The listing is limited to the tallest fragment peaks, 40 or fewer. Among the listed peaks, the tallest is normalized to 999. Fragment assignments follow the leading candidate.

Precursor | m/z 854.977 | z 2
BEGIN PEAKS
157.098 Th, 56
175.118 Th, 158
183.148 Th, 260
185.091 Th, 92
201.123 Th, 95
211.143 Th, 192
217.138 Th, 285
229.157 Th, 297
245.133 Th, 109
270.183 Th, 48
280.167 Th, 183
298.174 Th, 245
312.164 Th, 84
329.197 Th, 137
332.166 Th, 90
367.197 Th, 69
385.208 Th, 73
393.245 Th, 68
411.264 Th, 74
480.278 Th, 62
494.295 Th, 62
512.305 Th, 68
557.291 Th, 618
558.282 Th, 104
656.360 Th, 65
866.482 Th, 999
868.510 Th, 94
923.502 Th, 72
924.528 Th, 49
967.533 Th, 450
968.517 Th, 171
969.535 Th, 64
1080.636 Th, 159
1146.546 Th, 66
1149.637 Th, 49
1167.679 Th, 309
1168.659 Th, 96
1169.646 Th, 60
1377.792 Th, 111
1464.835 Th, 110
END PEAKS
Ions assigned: {"y1 +R": 175.118, "y3 +PG": 329.197, "y5 +PM": 557.291, "y6 +V": 656.360, "y8 +PL": 866.482, "y9 +T": 967.533, "y10 +L": 1080.636, "y11 +S": 1167.679, "y13 +PL": 1377.792, "y14 +S": 1464.835, "b2 +MI": 245.133, "b3 +S": 332.166, "y3-NH3": 312.164, "y11-H2O": 1149.637, "a2": 217.138, "internal IS": 201.123, "internal SPLS": 385.208, "internal ISPL": 411.264}
Suggested sequence: MISPLSLTPLVPMPGR
Estimated confidence: very strong, 99%
Modified residues: none
Monoisotopic mass: 1707.9416 Da
Protein's organism: Mycobacterium tuberculosis
Precursor neutral mass: 1707.939 Da
Residues whose order the peaks leave open: M1-I2, P4-L5, P9-L10, P12-M13, P14-G15

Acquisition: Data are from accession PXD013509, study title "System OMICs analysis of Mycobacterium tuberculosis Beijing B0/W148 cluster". Organism(s): Mycobacterium tuberculosis. Experimental condition: material: cells; medium: Middlebrook 7H9 with OADC; extract: whole-cell lysate, in-gel trypsin digest. Proteins were digested with trypsin. Acquisition instrument: Q Exactive.